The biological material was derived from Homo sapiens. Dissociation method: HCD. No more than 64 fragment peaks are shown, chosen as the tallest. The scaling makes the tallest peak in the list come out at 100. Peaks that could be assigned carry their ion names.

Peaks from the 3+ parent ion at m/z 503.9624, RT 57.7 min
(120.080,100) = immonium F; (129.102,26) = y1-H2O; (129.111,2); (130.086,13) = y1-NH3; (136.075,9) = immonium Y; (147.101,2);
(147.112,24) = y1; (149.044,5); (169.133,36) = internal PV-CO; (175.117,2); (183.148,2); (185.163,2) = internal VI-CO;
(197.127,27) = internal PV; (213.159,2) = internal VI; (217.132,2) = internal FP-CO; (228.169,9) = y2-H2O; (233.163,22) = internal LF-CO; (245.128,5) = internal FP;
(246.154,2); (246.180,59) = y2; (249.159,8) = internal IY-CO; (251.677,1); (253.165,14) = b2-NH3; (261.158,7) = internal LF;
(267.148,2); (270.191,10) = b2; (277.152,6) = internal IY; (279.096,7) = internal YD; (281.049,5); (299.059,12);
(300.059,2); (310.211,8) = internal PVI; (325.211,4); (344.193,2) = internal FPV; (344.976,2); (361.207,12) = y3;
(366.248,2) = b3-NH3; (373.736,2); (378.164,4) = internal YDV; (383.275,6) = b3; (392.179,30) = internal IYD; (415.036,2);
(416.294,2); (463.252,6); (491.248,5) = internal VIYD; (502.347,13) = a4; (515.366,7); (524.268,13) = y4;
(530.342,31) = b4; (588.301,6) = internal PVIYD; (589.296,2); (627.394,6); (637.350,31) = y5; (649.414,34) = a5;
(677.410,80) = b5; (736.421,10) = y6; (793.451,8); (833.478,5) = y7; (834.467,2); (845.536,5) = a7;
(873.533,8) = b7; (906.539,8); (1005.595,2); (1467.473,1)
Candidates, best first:
* LRLFFPVIYDVK	99%
Molecular formula: C76H116N16O16 | Intensity explained: 88% | Cleavages seen: 10 of 11 | Order taken from the database: L1-R2